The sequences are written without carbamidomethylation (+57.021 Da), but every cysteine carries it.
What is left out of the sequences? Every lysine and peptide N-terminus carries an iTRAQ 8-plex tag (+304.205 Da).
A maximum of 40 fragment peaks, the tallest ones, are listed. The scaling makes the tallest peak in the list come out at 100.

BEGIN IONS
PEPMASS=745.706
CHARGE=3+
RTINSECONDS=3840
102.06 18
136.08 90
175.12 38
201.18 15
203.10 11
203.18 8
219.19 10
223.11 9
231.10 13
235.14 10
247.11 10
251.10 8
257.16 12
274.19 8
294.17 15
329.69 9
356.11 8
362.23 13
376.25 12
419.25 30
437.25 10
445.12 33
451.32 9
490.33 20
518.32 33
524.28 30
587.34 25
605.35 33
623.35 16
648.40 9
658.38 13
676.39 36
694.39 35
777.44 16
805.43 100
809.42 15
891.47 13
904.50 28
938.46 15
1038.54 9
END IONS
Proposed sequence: GGVSAEVYTEEDAVSYVR
Conf.: 0.99
Not ruled out: none found
Modifications: only the fixed ones; Calculated monoisotopic mass: 2234.1010 Da; Intensity explained: 81%
Interpreted peaks: immonium E at 102.06, immonium Y at 136.08, y1 at 175.12, TE-CO internal at 203.10, SY-CO internal at 223.11, TE internal at 231.10, SY internal at 251.10, y2-NH3 at 257.16, y2 at 274.19, b1 at 362.23, b2 at 419.25, y3 at 437.25, a3 at 490.33, b3 at 518.32, y4 at 524.28, b4-H2O at 587.34, b4 at 605.35, y5 at 623.35, a5 at 648.40, b5-H2O at 658.38, b5 at 676.39, y6 at 694.39, a6 at 777.44, b6 at 805.43, y7 at 809.42, b7 at 904.50, y8 at 938.46

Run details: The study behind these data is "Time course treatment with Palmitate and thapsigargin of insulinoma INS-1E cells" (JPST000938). Sampled organism(s): Rattus rattus. Sample conditions: material: INS-1E insulinoma cells; strain: INS-1E. Enzyme: trypsin. Instrument = LTQ Orbitrap Velos; fragmentation = HCD.